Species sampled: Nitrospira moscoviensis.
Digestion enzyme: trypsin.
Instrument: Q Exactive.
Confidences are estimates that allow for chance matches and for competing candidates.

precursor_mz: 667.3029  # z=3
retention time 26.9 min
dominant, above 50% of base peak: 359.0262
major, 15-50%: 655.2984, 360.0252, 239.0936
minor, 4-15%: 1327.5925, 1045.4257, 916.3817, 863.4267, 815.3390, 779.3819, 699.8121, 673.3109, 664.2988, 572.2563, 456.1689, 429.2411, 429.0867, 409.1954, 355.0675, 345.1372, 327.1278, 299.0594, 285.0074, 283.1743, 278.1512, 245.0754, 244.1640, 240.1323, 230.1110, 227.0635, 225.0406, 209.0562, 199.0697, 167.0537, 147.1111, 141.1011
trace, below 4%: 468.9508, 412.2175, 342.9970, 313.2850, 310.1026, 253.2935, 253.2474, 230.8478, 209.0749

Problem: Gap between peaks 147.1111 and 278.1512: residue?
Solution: Observed difference: 131.0401. Matching residue: methionine (M). Residue mass: 131.0405.

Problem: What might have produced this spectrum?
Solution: EDTQKAPGKETGADYMMK
Assignment confidence: near certain
Runners-up: none close

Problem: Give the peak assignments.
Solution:
655.2984  b6-H2O
147.1111  y1
815.3390  y7
664.2988  y12(2+)
916.3817  y8
283.1743  int PGK
327.1278  int DTQ-H2O
230.1110  int TGA
1327.5925  y12
278.1512  y2
1045.4257  y9
227.0635  b2-H2O
673.3109  b6
245.0754  b2
699.8121  y13(2+)
572.2563  y4
429.2411  int TQKA
345.1372  int DTQ
456.1689  b4-H2O
409.1954  y3
412.2175  int PGKE

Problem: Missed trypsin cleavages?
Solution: 2 left uncut: after K5 and K9.

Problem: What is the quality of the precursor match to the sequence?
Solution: Since the calculated m/z is 667.3082, the error works out to -7.9 ppm.

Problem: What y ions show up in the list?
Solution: y1, y2, y3, y4, y7, y8, y9, y12 and y13.